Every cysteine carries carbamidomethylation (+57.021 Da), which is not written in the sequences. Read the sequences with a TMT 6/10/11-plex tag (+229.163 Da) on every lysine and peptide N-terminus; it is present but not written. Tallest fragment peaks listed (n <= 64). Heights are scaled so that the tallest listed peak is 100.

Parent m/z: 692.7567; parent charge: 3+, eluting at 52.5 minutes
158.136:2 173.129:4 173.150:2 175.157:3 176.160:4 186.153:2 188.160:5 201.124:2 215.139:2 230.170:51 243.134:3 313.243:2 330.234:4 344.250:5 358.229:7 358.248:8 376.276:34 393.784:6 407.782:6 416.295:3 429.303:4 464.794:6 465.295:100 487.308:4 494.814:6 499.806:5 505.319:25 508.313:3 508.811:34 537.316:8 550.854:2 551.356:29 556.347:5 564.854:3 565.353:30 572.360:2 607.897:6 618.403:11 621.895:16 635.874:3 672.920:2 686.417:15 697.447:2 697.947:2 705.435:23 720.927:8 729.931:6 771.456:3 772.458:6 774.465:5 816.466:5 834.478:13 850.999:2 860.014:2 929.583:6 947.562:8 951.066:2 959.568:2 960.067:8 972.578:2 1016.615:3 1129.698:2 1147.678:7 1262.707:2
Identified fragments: 376.28 y1 +K | 505.32 y2 +E | 618.40 y3 +L | 705.44 y4 +S | 834.48 y5 +E | 947.56 y6 +L | 1147.68 y8 +SL | 1262.71 y9 +D | 860.01 y11++ +KV | 358.23 b1 +Q | 358.25 b2++ +K | 407.78 b3++ +V | 929.58 b4 +D | 465.30 b4++ | 1016.62 b5 +S | 508.81 b5++ | 1129.70 b6 +L | 565.35 b6++ | 621.90 b7++ +L | 686.42 b8++ +E | 729.93 b9++ +S | 851.00 b11++ +LE | 487.31 y2-H2O | 816.47 y5-H2O | 499.81 b5-H2O++ | 556.35 b6-H2O++ | 720.93 b9-H2O++ | 330.23 a1 | 173.13 int SL-CO | 201.12 int SL | 215.14 int LE-CO | 243.13 int LE | 572.36 int KVD | 230.17 tag ion
Peptide candidates:
- QKVDSLLESLEK, probability 99%
Modified residues: only the fixed ones; Chemical formula: C84[13C]12H165N18[15N]3O28; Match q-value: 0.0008; Species: Mus musculus; Neutral mass: 2075.248 Da

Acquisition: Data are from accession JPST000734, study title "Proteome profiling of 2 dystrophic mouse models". Taxon: Mus musculus. Recorded for this sample: strain: C57BL/6 background; material: tibialis anterior muscle; health: mixed: healthy and Duchenne muscular dystrophy models; time: 16 weeks of age; multiplexed genotypes: wild type, mdx, mdx52 (3 mice each); fraction: IEF fraction 69. The enzyme used for digestion was trypsin. Which instrument and fragmentation? Q Exactive and HCD.